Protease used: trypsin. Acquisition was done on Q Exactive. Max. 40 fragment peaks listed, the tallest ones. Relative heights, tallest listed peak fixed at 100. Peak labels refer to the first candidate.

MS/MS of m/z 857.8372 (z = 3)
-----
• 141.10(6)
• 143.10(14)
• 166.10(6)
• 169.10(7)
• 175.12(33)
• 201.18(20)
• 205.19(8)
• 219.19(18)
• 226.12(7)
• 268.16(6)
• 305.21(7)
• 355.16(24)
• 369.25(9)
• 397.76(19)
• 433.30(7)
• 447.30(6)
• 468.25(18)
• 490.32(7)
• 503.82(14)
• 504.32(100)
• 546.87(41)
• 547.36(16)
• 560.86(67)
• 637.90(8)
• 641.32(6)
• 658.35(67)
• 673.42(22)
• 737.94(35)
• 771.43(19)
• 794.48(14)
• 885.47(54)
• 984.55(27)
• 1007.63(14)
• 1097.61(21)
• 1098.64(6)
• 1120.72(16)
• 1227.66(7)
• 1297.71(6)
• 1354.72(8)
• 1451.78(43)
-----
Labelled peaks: 175.12 y1 | 658.35 y6 | 771.43 y7 | 885.47 y8 | 984.55 y9 | 1097.61 y10 | 1297.71 y12 | 1354.72 y13 | 1451.78 y14 | 369.25 b1++ | 397.76 b2++ | 447.30 b3++ | 1007.63 b4 | 504.32 b4++ | 1120.72 b5 | 560.86 b5++ | 637.90 b7++ | 673.42 b8++ | 737.94 b9++ | 794.48 b10++ | 641.32 y6-NH3 | 141.10 internal PA-CO | 169.10 internal PA | 226.12 internal PGA | 268.16 internal LPG | 355.16 internal PGAE | 305.21 cleaved tag
Peptide candidates: {"(itraq8)-K(itraq8)GVNLPGAELVNLPAVSER": 0.99}
Molecular formula: C100[13C]14H195N31[15N]2O33; Error: -4.2 ppm; Intensity explained: 78%; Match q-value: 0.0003; Order not fixed by the main ion series: P14-E18